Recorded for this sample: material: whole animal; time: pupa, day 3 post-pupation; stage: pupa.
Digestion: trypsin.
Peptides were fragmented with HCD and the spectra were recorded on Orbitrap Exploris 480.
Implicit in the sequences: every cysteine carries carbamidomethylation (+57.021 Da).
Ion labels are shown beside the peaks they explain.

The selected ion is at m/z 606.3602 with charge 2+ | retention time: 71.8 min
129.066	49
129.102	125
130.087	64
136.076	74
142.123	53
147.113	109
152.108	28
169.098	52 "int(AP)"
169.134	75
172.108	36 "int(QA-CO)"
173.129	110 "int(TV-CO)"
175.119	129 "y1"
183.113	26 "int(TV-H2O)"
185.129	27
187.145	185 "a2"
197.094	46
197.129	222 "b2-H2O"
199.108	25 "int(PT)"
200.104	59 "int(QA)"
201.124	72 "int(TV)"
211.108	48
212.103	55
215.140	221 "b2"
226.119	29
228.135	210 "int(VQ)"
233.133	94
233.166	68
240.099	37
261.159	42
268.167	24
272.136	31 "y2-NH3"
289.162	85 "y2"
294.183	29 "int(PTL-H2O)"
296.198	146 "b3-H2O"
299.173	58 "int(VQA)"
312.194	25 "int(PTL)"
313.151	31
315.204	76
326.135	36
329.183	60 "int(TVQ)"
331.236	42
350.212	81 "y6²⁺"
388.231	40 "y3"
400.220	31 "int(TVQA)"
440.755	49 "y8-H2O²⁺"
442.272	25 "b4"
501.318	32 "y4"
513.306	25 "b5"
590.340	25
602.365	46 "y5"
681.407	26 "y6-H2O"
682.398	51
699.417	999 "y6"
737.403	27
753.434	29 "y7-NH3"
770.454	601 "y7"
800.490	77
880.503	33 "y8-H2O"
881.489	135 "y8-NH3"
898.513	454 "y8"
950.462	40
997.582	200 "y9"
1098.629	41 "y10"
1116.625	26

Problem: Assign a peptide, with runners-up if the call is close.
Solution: LTVQAPTLVNR (very strong)

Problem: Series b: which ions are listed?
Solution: b2, b4 and b5.

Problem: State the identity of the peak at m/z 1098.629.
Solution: The ion y10 accounts for m/z 1098.629: the last 10 residues (TVQAPTLVNR), charge 1+.

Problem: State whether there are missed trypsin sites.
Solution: None.